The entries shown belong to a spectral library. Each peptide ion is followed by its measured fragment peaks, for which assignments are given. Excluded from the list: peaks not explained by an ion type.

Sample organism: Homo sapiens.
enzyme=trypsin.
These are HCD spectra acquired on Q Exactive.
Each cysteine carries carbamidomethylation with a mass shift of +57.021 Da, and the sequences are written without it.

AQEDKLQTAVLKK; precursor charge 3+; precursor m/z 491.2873
• (101.071, 5) "imm(Q)"
• (102.055, 3) "imm(E)"
• (129.102, 100) "y1-H2O"
• (130.086, 17) "y1-NH3"
• (147.113, 27) "y1"
• (155.081, 5) "int TA-H2O"
• (173.092, 4) "int TA"
• (183.076, 31) "b2-NH3"
• (200.103, 32) "b2"
• (242.186, 13) "int KL"
• (244.129, 6) "int DK"
• (257.197, 4) "y2-H2O"
• (272.160, 7) "int TAV"
• (275.208, 19) "y2"
• (385.244, 4) "int TAVL"
• (388.291, 15) "y3"
• (400.219, 3) "int QTAV"
• (486.253, 6) "int EDKL"
• (487.359, 14) "y4"
• (514.844, 9) "y9²⁺"
• (558.396, 12) "y5"
• (572.357, 11) "y10²⁺"
• (627.873, 25) "y11-H2O²⁺"
• (636.878, 20) "y11²⁺"
• (659.444, 24) "y6"
• (685.352, 3) "b6"
• (692.394, 28) "y12-NH3²⁺"
• (769.490, 3) "y7-H2O"
• (770.477, 8) "y7-NH3"
• (787.501, 17) "y7"
• (900.585, 18) "y8"
Match probability: 99%